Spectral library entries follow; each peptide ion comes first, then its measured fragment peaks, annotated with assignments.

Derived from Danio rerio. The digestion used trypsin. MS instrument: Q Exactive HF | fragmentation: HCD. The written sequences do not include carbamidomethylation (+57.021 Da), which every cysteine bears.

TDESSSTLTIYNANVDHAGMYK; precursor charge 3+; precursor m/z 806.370
171.077 , 34
187.145 , 12 (int. TL-CO)
189.087 , 43 (a2)
199.071 , 10 (b2-H2O)
209.140 , 21
215.139 , 11 (int. TL)
217.082 , 100 (b2)
219.112 , 6
237.135 , 26
245.077 , 17 (int. DE)
303.980 , 25
310.176 , 10 (y2)
332.108 , 7 (int. DES)
346.125 , 29 (b3)
385.208 , 9
415.144 , 8 (b4-H2O)
417.175 , 7
433.154 , 8 (b4)
435.188 , 7
498.236 , 9 (y4)
567.311 , 6
569.266 , 11 (y5)
610.280 , 9 (y11 2+)
691.815 , 27 (y12 2+)
706.331 , 16 (y6)
735.367 , 10
748.355 , 17 (y13 2+)
785.066 , 21
798.881 , 24 (y14 2+)
821.361 , 20 (b8)
848.409 , 11
849.416 , 16
850.406 , 12
855.421 , 16 (y15 2+)
905.939 , 12 (y16 2+)
920.424 , 6 (y8)
940.960 , 8 (y17-NH3 2+)
949.465 , 18 (y17 2+)
992.977 , 14 (y18 2+)
1004.501 , 17
1005.503 , 33
1006.499 , 35
1018.474 , 7
1018.990 , 7
1025.501 , 10
1025.990 , 9
1034.465 , 28 (y9)
1035.483 , 32 (b10)
1036.484 , 40 (y19 2+)
1059.020 , 13
1075.533 , 11
1076.538 , 34
1077.547 , 42
1078.538 , 13
1091.029 , 45
1101.007 , 10 (y20 2+)
1105.510 , 22 (y10)
1140.542 , 9
1176.612 , 14
1219.556 , 33 (y11)
1350.573 , 6
1382.617 , 54 (y12)
1495.696 , 13 (y13)
1596.741 , 15 (b15)
Certainty: confident, 99%

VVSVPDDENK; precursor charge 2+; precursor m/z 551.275
159.113 , 6 (int. VS-CO)
171.150 , 68 (a2)
187.109 , 4 (int. VS)
199.145 , 36 (b2)
246.027 , 1
261.156 , 7 (y2)
268.133 , 2
268.166 , 32 (b3-H2O)
286.177 , 15 (b3)
303.976 , 6
304.019 , 2
328.115 , 4 (int. PDD)
339.239 , 5
343.209 , 1
357.250 , 2
359.157 , 8 (y6 2+)
367.233 , 7 (b4-H2O)
372.187 , 3 (y3-H2O)
390.198 , 4 (y3)
408.690 , 1 (y7 2+)
429.163 , 1
436.226 , 1
457.158 , 7 (int. PDDE)
505.227 , 10 (y4)
523.060 , 1
571.198 , 5 (int. PDDEN)
572.187 , 5
589.212 , 3
620.254 , 2 (y5)
690.014 , 2
699.294 , 4 (y6-H2O)
700.284 , 8 (y6-NH3)
701.274 , 1
717.306 , 100 (y6)
816.379 , 7 (y7)
823.391 , 1 (b8-H2O)
885.403 , 1 (y8-H2O)
903.407 , 62 (y8)
913.390 , 1
1002.473 , 4 (y9)
Certainty: confident, 99%

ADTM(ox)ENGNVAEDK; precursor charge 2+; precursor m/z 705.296
178.463 , 25
247.431 , 30
249.091 , 26 (int. TM(ox))
262.139 , 65 (y2)
303.970 , 61
304.011 , 48
391.183 , 47 (y3)
462.218 , 82 (y4)
561.295 , 32 (y5)
612.261 , 35 (y11 2+)
690.141 , 43
732.352 , 49 (y7)
846.388 , 66 (y8)
975.434 , 100 (y9)
1070.046 , 28
1131.397 , 37
Certainty: confident, 99%

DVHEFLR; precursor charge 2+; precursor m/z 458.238
140.071 , 6
143.118 , 8
147.113 , 18
159.113 , 4
169.097 , 3
171.113 , 8
173.092 , 10
173.129 , 10
175.119 , 15 (y1)
184.108 , 6
185.093 , 9
185.165 , 4
187.108 , 46 (a2)
201.124 , 9
212.104 , 7
213.033 , 6
216.057 , 38
230.113 , 4
240.136 , 4
254.150 , 12
258.145 , 5
260.151 , 4
260.198 , 16
266.151 , 7
267.109 , 7
268.167 , 5
270.146 , 8
272.161 , 8
284.160 , 4
288.156 , 19
294.146 , 9
303.986 , 10
312.156 , 9
322.188 , 6
323.170 , 13
325.223 , 4
327.204 , 6
333.179 , 6
334.151 , 7 (b3-H2O)
341.181 , 33
351.190 , 100 (y5 2+)
352.163 , 10 (b3)
353.222 , 4
359.193 , 9
383.196 , 11
400.725 , 11 (y6 2+)
405.718 , 4
412.255 , 6
416.287 , 26
422.239 , 8
426.273 , 5
435.271 , 19 (y3)
440.248 , 13
448.782 , 35
481.202 , 5 (b4)
515.356 , 13
538.297 , 11
564.315 , 48 (y4)
586.392 , 29
609.368 , 4
637.369 , 18
644.397 , 5
685.463 , 17
701.375 , 33 (y5)
Certainty: confident, 98%